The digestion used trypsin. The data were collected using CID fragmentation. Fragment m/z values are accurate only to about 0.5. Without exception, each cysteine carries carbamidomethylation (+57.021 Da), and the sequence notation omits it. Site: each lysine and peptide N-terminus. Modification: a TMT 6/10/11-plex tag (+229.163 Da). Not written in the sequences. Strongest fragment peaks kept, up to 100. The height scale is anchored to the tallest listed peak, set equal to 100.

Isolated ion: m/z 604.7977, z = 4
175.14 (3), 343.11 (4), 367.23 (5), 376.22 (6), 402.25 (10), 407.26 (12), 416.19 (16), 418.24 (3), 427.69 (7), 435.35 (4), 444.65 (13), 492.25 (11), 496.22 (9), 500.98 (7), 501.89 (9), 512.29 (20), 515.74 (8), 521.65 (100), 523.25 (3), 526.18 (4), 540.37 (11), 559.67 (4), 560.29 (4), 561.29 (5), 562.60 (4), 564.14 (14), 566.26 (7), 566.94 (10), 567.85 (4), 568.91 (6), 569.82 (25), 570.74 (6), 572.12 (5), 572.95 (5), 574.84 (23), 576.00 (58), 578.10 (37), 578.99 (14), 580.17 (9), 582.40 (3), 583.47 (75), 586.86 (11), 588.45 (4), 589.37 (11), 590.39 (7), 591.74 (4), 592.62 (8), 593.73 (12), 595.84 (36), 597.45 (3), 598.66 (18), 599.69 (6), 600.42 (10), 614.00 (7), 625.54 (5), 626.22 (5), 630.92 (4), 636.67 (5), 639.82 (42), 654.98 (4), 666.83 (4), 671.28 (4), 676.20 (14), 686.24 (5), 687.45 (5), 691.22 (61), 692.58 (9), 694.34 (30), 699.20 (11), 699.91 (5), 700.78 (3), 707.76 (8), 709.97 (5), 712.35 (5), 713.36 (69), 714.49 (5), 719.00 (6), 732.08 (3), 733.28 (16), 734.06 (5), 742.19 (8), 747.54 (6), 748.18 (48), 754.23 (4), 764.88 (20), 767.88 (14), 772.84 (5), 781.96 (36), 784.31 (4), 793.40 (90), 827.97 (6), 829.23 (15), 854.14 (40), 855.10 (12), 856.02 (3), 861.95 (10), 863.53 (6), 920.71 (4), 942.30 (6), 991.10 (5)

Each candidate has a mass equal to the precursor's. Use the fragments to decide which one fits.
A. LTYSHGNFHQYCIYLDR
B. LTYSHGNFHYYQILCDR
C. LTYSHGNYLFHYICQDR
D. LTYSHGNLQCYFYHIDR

C fits best.

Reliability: 99%
Peak annotations:
175.14	y1
418.24	y3
578.10	y4
691.22	y5
854.14	y6
496.22	y7^2+
569.82	y8^2+
626.22	y9^2+
707.76	y10^2+
764.88	y11^2+
793.40	y12^2+
861.95	y13^2+
343.11	b1
694.34	b4
444.65	b6^2+
501.89	b7^2+
583.47	b8^2+
639.82	b9^2+
713.36	b10^2+
781.96	b11^2+
521.65	b11^3+
576.00	b12^3+
748.18	b16^3+
589.37	b3-H2O
676.20	b4-H2O
416.19	a2 or b5^2+
600.42	p-H2O^4+
578.99	y4 M+1
855.10	y6 M+1